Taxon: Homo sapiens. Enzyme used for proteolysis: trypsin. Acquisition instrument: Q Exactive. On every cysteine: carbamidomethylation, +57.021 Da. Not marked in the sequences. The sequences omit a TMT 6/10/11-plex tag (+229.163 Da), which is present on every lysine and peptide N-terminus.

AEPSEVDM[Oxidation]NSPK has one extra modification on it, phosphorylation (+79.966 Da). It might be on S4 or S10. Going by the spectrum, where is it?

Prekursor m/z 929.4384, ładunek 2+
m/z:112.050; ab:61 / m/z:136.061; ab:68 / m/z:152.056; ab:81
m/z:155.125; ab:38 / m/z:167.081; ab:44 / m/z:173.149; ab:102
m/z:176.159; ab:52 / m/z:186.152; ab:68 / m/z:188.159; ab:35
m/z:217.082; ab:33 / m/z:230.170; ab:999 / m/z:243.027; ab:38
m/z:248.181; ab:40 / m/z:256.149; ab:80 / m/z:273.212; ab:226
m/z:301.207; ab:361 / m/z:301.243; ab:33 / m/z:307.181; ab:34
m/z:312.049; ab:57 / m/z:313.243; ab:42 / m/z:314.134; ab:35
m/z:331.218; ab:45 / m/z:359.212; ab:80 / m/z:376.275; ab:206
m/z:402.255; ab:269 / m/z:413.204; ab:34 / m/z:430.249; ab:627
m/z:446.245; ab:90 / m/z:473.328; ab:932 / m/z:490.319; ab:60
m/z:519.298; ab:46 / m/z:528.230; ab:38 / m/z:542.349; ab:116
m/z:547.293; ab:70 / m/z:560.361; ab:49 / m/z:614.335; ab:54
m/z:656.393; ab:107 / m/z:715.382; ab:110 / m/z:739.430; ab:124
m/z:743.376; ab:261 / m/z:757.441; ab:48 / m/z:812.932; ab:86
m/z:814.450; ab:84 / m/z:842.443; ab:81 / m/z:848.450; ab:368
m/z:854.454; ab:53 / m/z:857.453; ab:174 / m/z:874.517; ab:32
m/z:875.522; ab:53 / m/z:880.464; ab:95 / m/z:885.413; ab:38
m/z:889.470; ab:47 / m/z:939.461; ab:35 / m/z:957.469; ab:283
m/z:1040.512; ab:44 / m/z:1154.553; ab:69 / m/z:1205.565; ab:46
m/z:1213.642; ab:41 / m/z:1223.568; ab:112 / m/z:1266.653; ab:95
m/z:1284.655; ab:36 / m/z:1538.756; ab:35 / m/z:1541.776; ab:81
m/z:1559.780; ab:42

Position of the modification: S10. Written out: AEPSEVDM[Oxidation]NS[Phospho]PK. With the modification on S10 there is a fit to b5+ at 743.376, b6+ at 842.443 and b7+ at 957.469; with it on S4 there is not.

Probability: 0.99
Fragment ions: whole tag 230.170, y2+ 473.328, b2+ 430.249, b1+ 301.207, b7+ 957.469, a2+ 402.255, b5+ 743.376, a1+ 273.212, y1+ 376.275, y3-H3PO4+ 542.349, a5+ 715.382, y4-H3PO4+ 656.393, a6+ 814.450, b6+ 842.443, b9-CH4SO+ 1154.553, b4+ 614.335, b8-CH4SO+ 1040.512, PSEVD internal 528.230, b7-H2O+ 939.461, EPS internal 314.134, PSEV internal 413.204, SE internal 217.082